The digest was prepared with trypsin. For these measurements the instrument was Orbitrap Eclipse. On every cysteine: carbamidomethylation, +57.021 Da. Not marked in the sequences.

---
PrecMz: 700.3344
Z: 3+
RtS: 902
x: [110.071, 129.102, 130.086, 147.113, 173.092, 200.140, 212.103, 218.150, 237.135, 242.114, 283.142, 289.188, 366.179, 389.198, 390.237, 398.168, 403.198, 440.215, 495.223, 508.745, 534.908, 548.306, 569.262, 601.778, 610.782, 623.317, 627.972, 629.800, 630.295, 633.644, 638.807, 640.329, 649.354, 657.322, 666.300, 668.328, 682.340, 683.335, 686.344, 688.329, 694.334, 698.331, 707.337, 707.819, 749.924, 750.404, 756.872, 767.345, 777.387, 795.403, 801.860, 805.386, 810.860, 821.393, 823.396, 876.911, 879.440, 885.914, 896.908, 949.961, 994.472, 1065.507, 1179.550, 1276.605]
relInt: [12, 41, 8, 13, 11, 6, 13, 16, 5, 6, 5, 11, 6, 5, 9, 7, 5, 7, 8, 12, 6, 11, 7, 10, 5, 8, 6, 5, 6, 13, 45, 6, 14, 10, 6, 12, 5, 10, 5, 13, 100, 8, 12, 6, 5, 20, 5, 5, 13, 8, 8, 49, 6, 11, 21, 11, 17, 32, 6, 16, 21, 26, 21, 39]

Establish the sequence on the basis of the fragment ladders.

With m/z 700.3344 and charge 3+, the precursor has a neutral mass of 2097.981 Da.

y series read C-terminus first; origin at water plus a proton (19.018):
y1 147.113: +128.095 = K
y2 218.150: +71.037 = A
y3 289.188: +71.038 = A
y4 390.237: +101.049 = T
y6 548.306: +158.069 = a gap that could be A + S, or G + T
y7 649.354: +101.048 = T
y8 750.404: +101.050 = T
y9 879.440: +129.036 = E
y10 994.472: +115.032 = D
y11 1065.507: +71.035 = A
y12 1179.550: +114.043 = N
y13 1276.605: +97.055 = P
From the final y ion to the whole peptide (MH+): 822.38 = a gap (residues unknown)

b series, reading in from the N-terminus, initial value a proton (1.007):
b 686.344: +685.337 = a gap (residues unknown)
b 823.396: +137.052 = H

What the steps support is [gap 685.337]HPNADETT[gap 158.069]TAAK; they leave the rest open.

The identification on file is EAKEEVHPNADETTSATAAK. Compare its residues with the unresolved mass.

The gap of 685.337 is EAKEEV, calculated 685.328.
The gap of 158.069 is SA, calculated 158.069.
Calculated mass 2097.981 Da; observed 2097.981 Da.

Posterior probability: 99%
Labelled peaks:
694.334 → parent-H2O 3+
805.386 → b7-H2O
638.807 → y13 2+
129.102 → y1-H2O
1276.605 → y13
885.914 → y17 2+
1065.507 → y11
823.396 → b7
994.472 → y10
1179.550 → y12
750.404 → y8
879.440 → y9
218.150 → y2
949.961 → y18 2+
649.354 → y7
147.113 → y1
633.644 → y18 3+
212.103 → PN internal
668.328 → b6-H2O
110.071 → imm. H
508.745 → b9-H2O 2+
707.337 → y14 2+
876.911 → y17-H2O 2+
548.306 → y6
173.092 → a2
821.393 → y16 2+
289.188 → y3
657.322 → y19 3+
601.778 → b11-H2O 2+
390.237 → y4
795.403 → a7
698.331 → y14-H2O 2+
130.086 → y1-NH3
495.223 → EEVH internal
569.262 → b5-H2O
440.215 → b4-H2O
398.168 → PNAD internal
200.140 → y2-H2O
630.295 → y13-NH3 2+
666.300 → b12-H2O 2+
810.860 → b15-H2O 2+
366.179 → EVH internal
896.908 → b17-H2O 2+
629.800 → y13-H2O 2+
283.142 → PNA internal
756.872 → y15 2+
237.135 → VH internal
767.345 → b14-H2O 2+
610.782 → b11 2+
403.198 → b7-H2O 2+
686.344 → b6